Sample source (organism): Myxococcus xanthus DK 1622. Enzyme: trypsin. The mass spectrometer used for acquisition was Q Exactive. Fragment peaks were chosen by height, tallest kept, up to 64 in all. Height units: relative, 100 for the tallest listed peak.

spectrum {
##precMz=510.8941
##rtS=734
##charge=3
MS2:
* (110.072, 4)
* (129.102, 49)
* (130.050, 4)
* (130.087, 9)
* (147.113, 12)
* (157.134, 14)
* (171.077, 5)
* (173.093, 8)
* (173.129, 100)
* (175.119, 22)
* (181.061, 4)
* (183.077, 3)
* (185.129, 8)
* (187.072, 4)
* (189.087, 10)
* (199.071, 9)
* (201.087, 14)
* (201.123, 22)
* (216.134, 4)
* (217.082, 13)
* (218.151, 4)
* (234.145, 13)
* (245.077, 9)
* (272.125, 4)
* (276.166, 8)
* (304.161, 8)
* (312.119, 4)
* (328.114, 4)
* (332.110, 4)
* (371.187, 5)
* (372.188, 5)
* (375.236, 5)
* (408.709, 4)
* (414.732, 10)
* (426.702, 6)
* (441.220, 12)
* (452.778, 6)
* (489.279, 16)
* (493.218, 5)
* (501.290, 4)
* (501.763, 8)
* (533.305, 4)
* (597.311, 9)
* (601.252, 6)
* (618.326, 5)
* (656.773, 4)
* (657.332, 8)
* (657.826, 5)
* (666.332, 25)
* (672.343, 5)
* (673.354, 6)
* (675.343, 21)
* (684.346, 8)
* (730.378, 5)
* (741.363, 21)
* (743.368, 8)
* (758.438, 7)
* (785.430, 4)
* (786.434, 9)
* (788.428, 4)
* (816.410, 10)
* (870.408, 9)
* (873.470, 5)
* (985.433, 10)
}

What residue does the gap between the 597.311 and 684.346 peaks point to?
Spacing 87.035 -> serine (S), residue mass 87.032.

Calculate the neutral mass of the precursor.
A neutral mass of 1529.660 Da follows from (m/z − 1.00728) × 3.

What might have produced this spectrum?
SLESEDEGSGVHER
Confidence: 99%

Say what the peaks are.
imm(H) 110.072
a2 173.129
y1 175.119
internal EG 187.072
internal ES-CO 189.087
internal ES-H2O 199.071
b2 201.123
internal ES 217.082
internal ED 245.077
y2 304.161
internal SED 332.110
y7 2+ 371.187
y8-H2O 2+ 426.702
y3 441.220
y9 2+ 493.218
y5 597.311
y11 2+ 601.252
y12-H2O 2+ 656.773
y6-H2O 666.332
y6 684.346
y7 741.363
y8 870.408
y9 985.433
Apparently also in the isolation window: AKEREELGENVTR (3+, m/z 510.93): y2 276.166, y3 375.236, y4 489.279, y6 675.343, b6 743.368, y7 788.428